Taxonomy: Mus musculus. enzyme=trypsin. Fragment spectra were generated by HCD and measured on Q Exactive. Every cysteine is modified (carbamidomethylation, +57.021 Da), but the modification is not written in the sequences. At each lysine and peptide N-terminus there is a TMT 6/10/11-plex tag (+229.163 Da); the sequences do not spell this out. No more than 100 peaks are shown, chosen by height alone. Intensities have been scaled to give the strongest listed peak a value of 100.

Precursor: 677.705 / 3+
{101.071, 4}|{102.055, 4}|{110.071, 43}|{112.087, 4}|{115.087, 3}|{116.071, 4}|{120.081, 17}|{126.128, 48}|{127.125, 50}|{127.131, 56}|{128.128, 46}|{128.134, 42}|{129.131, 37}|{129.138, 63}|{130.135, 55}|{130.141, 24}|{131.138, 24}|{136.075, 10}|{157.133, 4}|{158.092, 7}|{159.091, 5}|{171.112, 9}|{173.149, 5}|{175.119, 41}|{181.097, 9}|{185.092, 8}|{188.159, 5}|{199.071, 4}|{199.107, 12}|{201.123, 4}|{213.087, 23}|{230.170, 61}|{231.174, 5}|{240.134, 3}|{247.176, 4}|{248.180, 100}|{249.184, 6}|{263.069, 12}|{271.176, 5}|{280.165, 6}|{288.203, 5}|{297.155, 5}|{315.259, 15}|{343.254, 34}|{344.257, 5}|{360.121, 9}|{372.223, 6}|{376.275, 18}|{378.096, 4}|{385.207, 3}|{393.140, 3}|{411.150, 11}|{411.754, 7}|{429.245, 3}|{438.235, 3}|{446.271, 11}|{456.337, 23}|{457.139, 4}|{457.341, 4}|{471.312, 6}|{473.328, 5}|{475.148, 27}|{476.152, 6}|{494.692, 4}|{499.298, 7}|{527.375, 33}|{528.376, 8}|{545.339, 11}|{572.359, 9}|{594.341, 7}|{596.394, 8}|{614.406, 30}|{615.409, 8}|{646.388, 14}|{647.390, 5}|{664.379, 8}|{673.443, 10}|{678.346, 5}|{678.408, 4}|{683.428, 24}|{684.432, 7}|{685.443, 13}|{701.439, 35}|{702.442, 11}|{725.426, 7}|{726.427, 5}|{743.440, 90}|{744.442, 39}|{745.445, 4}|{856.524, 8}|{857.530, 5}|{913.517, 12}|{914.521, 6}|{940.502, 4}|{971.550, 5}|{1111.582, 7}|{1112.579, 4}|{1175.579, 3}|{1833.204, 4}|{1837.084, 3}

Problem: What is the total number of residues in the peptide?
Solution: 17 residues.

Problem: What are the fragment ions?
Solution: Imm-R-NH3 (112.09), tag reporter (126.13), tag reporter (127.13), tag reporter (127.13), tag reporter (128.13), tag reporter (128.13), tag reporter (129.13), tag reporter (129.14), tag reporter (130.14), tag reporter (130.14), tag reporter (131.14), y1-NH3 (158.09), internal PT-CO (171.11), y1 (175.12), internal PT-H2O (181.10), internal SP (185.09), internal PT (199.11), internal TV (201.12), internal PD (213.09), cleaved tag (230.17), cleaved tag isotope (231.17), internal DM(ox) (263.07), y2-NH3 (271.18), y2 (288.20), a1 (315.26), b1 (343.25), b1 isotope (344.26), internal PDM(ox) (360.12), y7²⁺ (372.22), internal DM(ox)D (378.10), internal PTVS (385.21), y4-NH3 (429.25), y4 (446.27), b2 (456.34), b2 isotope (457.34), internal PDM(ox)D (475.15), internal PDM(ox)D isotope (476.15), b3 (527.38), b3 isotope (528.38), y5 (545.34), b4-H2O (596.39), b4 (614.41), b4 isotope (615.41), y6 (646.39), y6 isotope (647.39), a5 (673.44), b5-H2O (683.43), b5-H2O isotope (684.43), b5 (701.44), b5 isotope (702.44), y7-H2O (725.43), y7-H2O isotope (726.43), y7 (743.44), y7 isotope (744.44), y7 2nd isotope (745.45), y8 (856.52), y8 isotope (857.53), b7 (913.52), b7 isotope (914.52), y9 (971.55), b9-CH4SO (1111.58), b9-CH4SO isotope (1112.58), b9 (1175.58)

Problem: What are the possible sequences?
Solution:
#1 IIASSPDM(ox)DLPTVSALR - confident, 99%

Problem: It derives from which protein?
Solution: Pyrroline-5-carboxylate reductase 2 (Pycr2, Q922Q4), residues 30 to 46.

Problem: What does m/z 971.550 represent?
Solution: The peak at m/z 971.550 is assigned to y9, which represents the last 9 residues (DLPTVSALR), charge 1+.

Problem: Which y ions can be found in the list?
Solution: y1, y2, y4, y5, y6, y7, y8 and y9.